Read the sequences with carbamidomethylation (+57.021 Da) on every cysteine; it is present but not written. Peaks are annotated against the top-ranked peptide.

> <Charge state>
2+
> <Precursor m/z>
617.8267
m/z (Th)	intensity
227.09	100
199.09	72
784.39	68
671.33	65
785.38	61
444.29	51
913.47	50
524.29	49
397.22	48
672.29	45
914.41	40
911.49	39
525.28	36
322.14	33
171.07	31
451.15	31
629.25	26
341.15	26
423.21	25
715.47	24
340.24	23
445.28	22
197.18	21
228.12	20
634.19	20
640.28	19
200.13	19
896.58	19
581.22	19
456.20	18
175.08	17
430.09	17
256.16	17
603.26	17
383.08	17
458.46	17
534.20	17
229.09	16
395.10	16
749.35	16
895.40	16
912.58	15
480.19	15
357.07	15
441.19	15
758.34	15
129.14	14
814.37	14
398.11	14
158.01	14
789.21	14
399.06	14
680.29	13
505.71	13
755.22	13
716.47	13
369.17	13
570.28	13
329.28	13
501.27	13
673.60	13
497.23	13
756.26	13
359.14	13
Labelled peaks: [(175.08, "y1 +R"), (423.21, "y3 +TF"), (524.29, "y4 +T"), (671.33, "y5 +F"), (784.39, "y6 +L"), (913.47, "y7 +E"), (505.71, "y8++ +P"), (451.15, "b4"), (895.40, "b8-H2O"), (197.18, "a2"), (322.14, "y2 or b3")]
Assignment: [Gln->pyro-Glu]-QLPELFTTFR (very high, 99%)
Monoisotopic mass: 1233.6394 Da
Explained intensity: 24%
Cleavages seen: 7 of 9
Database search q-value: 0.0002
Protein: Cryptochrome DASH (Tery_4538, Q10W56)
Taxon: Trichodesmium erythraeum
Observed mass: 1233.639 Da
Order not fixed by the main ion series: Q1-L2, T8-F9

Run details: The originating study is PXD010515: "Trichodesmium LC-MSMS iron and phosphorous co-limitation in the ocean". Sample organism: Trichodesmium erythraeum IMS101. Sample conditions: strain: IMS101. The digesting enzyme was trypsin. Source instrument: Orbitrap Fusion. Fragment masses are of low resolution, good to about 0.5 m/z.